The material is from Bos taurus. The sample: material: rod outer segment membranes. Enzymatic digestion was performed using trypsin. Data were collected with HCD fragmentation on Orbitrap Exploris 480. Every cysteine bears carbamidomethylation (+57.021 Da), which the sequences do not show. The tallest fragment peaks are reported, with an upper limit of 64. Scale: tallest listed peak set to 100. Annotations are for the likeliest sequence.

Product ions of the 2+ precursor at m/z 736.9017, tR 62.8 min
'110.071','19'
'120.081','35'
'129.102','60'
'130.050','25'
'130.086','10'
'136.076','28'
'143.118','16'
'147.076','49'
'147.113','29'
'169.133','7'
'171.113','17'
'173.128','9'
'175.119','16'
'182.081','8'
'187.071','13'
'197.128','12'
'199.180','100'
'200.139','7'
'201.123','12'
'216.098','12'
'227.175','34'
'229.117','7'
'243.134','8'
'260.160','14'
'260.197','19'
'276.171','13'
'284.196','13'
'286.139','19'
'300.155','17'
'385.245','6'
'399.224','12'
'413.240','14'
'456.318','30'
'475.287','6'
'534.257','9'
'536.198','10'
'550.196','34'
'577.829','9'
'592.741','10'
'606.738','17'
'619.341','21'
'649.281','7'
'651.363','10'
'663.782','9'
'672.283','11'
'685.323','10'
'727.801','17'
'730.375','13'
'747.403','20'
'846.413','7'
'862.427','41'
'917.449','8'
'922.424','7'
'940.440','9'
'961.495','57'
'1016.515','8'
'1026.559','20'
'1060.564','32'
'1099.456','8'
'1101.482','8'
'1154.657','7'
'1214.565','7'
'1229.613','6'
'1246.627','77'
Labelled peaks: 199.18 is a2, 1246.63 is y12, 129.10 is y1-H2O, 961.50 is y9, 862.43 is y8, 227.18 is b2, 1060.56 is y10, 147.11 is y1, 619.34 is y6, 747.40 is y7, 260.20 is y2, 286.14 is int(GEV), 300.16 is int(IGE), 171.11 is int(IG), 143.12 is int(IG-CO), 413.24 is b4, 187.07 is int(GE), 284.20 is b3, 730.38 is y7-NH3, 399.22 is int(IGEV), 216.10 is int(TN), 201.12 is int(EV-CO), 130.09 is y1-NH3, 229.12 is int(EV), 475.29 is y4, 385.25 is a4
Proposed peptide: IIGEVVDQGSTNLK, probability 99%
Modified residues: none
Chemical formula: C63H109N17O23
Calculated mass: 1471.7882 Da
Protein: Adducin 3 (ADD3, A0A3Q1NDE1)
Position in protein: 194-207
Organism: Bos taurus
Observed mass: 1471.789 Da
Specificity: one end was not made by the enzyme